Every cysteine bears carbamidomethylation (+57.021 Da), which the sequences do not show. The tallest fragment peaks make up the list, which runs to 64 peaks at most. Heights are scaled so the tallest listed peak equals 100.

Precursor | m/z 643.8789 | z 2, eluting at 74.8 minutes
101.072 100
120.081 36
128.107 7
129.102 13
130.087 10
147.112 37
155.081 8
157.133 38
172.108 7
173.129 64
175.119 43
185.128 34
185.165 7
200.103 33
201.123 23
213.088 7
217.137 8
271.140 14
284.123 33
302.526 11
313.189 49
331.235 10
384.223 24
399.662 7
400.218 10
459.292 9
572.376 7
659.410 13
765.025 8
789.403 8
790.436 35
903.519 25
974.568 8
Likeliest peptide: LAQAIMSIQAIK (prob. 0.75) or LAQALMSIQAIK (prob. 0.20)
The sequence fits with Ile and with Leu.
Observed mass: 1285.743 Da
Fragment ions, assuming the first: imm(Q) 101.072 | y1-18 129.102 | y1-17 130.087 | y1 147.112 | a2 157.133 | AQ-28 internal 172.108 | SI-28 internal 173.129 | b2 185.128 | AQ internal 200.103 | SI internal 201.123 | AQA internal 271.140 | b3 313.189 | y3 331.235 | b4 384.223 | SIQA internal 400.218 | y4 459.292 | y5 572.376 | y6 659.410 | y9 974.568

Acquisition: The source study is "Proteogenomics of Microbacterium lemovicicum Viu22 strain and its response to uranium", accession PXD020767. The specimen is from Microbacterium sp. LEw-1055. The sample: strain: Viu22. Digestion protease: trypsin. The instrument used was Q Exactive HF.